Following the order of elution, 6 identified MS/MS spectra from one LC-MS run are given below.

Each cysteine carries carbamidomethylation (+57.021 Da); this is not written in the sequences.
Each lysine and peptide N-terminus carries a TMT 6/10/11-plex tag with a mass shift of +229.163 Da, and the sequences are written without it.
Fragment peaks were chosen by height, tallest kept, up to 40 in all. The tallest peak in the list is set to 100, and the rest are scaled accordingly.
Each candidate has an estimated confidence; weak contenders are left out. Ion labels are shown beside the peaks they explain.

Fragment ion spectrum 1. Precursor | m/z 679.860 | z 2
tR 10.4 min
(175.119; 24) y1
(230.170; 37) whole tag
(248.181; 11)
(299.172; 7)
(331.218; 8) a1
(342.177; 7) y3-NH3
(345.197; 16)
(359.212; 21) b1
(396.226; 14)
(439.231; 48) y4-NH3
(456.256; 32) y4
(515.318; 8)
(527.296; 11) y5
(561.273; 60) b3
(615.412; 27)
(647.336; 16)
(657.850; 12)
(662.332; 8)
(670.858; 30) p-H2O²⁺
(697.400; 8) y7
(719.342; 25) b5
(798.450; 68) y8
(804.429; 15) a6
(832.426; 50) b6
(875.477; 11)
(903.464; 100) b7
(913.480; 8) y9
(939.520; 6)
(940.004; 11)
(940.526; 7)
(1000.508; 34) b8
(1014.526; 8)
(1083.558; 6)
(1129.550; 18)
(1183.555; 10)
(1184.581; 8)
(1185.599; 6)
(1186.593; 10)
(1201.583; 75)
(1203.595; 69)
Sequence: ESDTGLAPPSR (near certain, 99%)
Modified residues: only the fixed ones
Chemical formula: C54[13C]4H96N15[15N]O21
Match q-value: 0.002

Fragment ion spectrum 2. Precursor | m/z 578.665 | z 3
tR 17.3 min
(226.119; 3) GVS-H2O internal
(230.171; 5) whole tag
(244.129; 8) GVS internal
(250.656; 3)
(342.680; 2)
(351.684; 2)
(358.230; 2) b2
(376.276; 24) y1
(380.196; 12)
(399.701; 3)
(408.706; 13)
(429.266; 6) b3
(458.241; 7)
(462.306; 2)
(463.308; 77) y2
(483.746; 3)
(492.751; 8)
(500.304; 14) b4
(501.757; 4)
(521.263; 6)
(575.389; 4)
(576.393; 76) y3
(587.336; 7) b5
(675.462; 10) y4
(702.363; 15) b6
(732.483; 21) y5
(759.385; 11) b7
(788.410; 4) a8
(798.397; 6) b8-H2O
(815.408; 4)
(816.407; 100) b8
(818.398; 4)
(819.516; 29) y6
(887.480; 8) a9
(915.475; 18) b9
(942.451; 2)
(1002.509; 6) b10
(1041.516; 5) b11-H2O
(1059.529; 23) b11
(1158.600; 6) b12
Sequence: GAAASDGGVSGVISK (near certain, 99%)
Modified residues: only the fixed ones
Chemical formula: C68[13C]8H130N18[15N]2O25
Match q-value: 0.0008

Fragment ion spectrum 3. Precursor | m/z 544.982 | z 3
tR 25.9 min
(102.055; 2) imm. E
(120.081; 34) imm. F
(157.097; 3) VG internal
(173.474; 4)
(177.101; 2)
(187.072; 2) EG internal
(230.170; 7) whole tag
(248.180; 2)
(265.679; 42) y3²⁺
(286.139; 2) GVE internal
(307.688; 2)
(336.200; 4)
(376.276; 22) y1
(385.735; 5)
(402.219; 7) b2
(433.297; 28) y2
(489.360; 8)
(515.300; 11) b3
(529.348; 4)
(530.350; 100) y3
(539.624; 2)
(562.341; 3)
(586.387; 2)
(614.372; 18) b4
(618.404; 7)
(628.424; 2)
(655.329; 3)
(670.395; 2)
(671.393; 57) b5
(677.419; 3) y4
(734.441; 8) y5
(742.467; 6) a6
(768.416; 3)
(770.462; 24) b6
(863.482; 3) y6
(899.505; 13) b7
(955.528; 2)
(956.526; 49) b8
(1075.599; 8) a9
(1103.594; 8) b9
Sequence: GDIVGVEGFPGK (near certain, 99%)
Modified residues: only the fixed ones
Chemical formula: C69[13C]8H123N15[15N]2O21
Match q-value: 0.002

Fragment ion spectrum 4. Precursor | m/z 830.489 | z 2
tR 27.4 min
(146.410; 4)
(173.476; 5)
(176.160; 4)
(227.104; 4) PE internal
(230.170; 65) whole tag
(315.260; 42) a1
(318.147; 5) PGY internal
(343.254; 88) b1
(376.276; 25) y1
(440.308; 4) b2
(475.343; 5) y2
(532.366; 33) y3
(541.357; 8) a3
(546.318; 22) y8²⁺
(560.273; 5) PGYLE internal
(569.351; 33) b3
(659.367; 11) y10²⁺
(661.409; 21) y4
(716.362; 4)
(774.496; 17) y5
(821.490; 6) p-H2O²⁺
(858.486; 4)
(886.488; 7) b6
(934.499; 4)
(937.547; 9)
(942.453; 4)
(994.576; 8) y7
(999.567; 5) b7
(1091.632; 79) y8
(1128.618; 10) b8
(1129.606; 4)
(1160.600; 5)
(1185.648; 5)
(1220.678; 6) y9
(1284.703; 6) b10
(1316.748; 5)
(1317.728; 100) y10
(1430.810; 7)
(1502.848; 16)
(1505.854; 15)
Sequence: LPEPGYLEGVK (near certain, 99%)
Modified residues: only the fixed ones
Chemical formula: C72[13C]8H128N14[15N]2O21
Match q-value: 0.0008

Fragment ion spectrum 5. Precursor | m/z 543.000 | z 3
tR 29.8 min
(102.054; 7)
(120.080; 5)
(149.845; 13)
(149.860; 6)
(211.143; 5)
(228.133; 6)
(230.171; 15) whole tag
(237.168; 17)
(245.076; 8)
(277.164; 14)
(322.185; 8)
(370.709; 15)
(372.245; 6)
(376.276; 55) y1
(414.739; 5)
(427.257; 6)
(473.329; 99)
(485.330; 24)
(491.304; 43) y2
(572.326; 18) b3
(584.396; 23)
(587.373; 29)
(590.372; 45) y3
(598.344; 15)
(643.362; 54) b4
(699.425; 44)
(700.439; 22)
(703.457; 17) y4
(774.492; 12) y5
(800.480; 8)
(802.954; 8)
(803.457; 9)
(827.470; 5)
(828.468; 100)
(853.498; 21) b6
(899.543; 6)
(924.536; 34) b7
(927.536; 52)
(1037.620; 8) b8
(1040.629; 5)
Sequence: LNDAPLAIVDK (very likely, 90%); or AAIVDEVLNPK (long shot, 5%)
Modified residues: only the fixed ones
Chemical formula: C68[13C]8H129N15[15N]2O21
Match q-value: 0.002

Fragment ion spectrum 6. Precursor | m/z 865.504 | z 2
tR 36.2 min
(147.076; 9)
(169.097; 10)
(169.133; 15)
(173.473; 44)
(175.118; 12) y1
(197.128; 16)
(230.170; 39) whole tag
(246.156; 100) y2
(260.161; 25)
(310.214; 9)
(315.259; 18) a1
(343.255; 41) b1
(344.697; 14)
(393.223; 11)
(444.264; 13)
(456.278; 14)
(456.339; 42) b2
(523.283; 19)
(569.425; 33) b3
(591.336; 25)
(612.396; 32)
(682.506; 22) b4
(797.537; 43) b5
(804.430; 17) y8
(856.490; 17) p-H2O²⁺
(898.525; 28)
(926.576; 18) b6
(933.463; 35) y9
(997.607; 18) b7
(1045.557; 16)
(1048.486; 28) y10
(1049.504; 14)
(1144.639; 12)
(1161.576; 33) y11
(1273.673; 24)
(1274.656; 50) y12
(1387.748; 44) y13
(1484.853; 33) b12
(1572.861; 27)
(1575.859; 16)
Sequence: LLLLDEATSALDAR (very likely, 90%)
Modified residues: only the fixed ones
Chemical formula: C73[13C]4H133N18[15N]O25
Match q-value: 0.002

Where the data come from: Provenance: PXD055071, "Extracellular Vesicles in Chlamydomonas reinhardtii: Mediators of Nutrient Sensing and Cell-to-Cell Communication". The specimen is from Chlamydomonas reinhardtii. Proteolysis was carried out with trypsin. Measured on Orbitrap Fusion (HCD).